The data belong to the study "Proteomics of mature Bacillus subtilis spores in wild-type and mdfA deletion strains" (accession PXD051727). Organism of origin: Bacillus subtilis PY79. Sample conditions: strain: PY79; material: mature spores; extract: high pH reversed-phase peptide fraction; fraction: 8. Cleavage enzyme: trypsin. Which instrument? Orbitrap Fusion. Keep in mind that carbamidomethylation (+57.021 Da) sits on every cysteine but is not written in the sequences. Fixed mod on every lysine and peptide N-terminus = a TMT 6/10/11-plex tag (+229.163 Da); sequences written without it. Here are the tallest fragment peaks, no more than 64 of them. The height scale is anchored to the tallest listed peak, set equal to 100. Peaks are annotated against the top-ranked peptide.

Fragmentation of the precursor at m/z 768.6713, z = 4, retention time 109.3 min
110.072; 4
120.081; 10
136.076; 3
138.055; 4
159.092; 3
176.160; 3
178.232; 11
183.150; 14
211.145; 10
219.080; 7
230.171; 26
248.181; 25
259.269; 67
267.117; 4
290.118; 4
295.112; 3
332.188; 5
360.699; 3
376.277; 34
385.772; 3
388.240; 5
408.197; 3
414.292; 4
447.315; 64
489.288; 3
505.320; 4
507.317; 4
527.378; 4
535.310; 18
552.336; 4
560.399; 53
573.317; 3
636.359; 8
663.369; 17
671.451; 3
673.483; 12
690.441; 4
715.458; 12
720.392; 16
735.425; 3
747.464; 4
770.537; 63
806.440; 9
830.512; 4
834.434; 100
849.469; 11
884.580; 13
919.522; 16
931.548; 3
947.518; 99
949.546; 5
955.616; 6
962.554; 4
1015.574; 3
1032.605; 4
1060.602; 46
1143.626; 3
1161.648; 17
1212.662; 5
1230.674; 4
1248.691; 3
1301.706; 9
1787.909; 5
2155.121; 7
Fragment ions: y1 +K 376.277, y2 +A 447.315, y3 +I 560.399, y4 +L 673.483, y5 +P 770.537, y5^2 385.772, y6 +N 884.580, y7 +A 955.616, b2 +TG 388.240, b3 +F 535.310, b4 +Q 663.369, b5 +G 720.392, b6 +N 834.434, b7 +L 947.518, b8 +I 1060.602, b9 +T 1161.648, b10 +S 1248.691, y8-NH3^2 505.320, b10-H2O 1230.674, b11-H2O 1301.706, a3 507.317, a6 806.440, a7 919.522, a8 1032.605, int. PL-CO 183.150, int. PL 211.145, int. AM(+15.99) 219.080, int. M(+15.99)F-CO 267.117, int. AM(+15.99)A 290.118, int. M(+15.99)F 295.112, int. M(+15.99)FL 408.197, immonium F 120.081, cleaved tag 230.171
Likeliest peptide: TGFQGNLITSAM(+15.99)FLTAM(+15.99)AANPLIAK, 99%
Modified residues: oxidation on M12 and oxidation on M17 | Chemical formula: C132[13C]8H229N31[15N]2O39S2 | Calculated mass: 3070.6601 Da | Mass error: -1.3 ppm | Bonds covered: 16 of 24 | Source protein: Putative malate transporter YflS (yflS, O34726) | Residues: 186-210 | Observed mass: 3070.656 Da | Residues the ladder does not order: T1-G2, A11-A18